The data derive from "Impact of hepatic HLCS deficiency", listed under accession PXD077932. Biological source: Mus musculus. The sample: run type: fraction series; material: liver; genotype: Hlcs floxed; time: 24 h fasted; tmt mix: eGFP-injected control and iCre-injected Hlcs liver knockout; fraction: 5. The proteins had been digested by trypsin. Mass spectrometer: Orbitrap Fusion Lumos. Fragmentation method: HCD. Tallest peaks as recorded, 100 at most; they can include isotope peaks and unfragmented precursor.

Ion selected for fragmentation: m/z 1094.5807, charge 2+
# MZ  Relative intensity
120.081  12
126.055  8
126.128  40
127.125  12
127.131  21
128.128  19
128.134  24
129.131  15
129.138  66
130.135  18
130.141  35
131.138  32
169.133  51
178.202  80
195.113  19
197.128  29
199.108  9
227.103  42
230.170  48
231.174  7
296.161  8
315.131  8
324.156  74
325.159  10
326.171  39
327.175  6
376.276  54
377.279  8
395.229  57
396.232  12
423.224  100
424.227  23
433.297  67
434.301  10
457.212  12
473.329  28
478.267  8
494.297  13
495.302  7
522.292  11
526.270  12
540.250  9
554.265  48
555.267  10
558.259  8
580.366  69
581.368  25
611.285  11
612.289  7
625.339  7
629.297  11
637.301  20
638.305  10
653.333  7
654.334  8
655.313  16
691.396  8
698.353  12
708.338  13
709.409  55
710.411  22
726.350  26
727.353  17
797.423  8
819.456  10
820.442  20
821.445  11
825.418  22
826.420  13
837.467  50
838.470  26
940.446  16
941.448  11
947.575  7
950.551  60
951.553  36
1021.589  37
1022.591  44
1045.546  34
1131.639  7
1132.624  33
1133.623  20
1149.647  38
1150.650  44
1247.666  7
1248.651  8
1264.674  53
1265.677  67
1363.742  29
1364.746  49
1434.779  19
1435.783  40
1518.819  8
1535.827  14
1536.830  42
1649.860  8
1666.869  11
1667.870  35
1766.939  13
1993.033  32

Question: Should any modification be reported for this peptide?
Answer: Yes. Modification list: a TMT 6/10/11-plex tag on K18.

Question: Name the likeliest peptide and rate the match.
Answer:
1. VPPEVMTAVDQALQEFGK[TMT6plex] (0.99)

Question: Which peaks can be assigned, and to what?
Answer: imm F 120.08; tag reporter 126.13; tag reporter 127.13; tag reporter 127.13; tag reporter 128.13; tag reporter 128.13; tag reporter 129.13; tag reporter 129.14; tag reporter 130.14; tag reporter 130.14; tag reporter 131.14; a2 169.13; internal PP 195.11; b2 197.13; internal PE-CO 199.11; internal PE 227.10; whole tag 230.17; whole tag isotope 231.17; internal DQA 315.13; internal PPE 324.16; internal PPE isotope 325.16; internal PEV 326.17; internal PEV isotope 327.18; y1 376.28; y1 isotope 377.28; a4 395.23; a4 isotope 396.23; b4 423.22; b4 isotope 424.23; y2 433.30; y2 isotope 434.30; internal PEVM 457.21; a5 494.30; a5 isotope 495.30; b5 522.29; internal PPEVM 554.27; internal PPEVM isotope 555.27; internal PEVMT 558.26; y3 580.37; y3 isotope 581.37; a6 625.34; internal PEVMTA 629.30; b6 653.33; internal PPEVMT 655.31; y4-H2O 691.40; y4 709.41; y4 isotope 710.41; a8 797.42; y5-H2O 819.46; y5-NH3 820.44; y5-NH3 isotope 821.45; b8 825.42; b8 isotope 826.42; y5 837.47; y5 isotope 838.47; y6 950.55; y6 isotope 951.55; y7 1021.59; y7 isotope 1022.59; y8-H2O 1131.64; y8-NH3 1132.62; y8-NH3 isotope 1133.62; y8 1149.65; y8 isotope 1150.65; y9 1264.67; y9 isotope 1265.68; y10 1363.74; y10 isotope 1364.75; y11 1434.78; y12 1535.83; y13 1666.87

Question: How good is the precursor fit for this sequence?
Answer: Calculation gives m/z 1094.5797, hence an error of +0.9 ppm.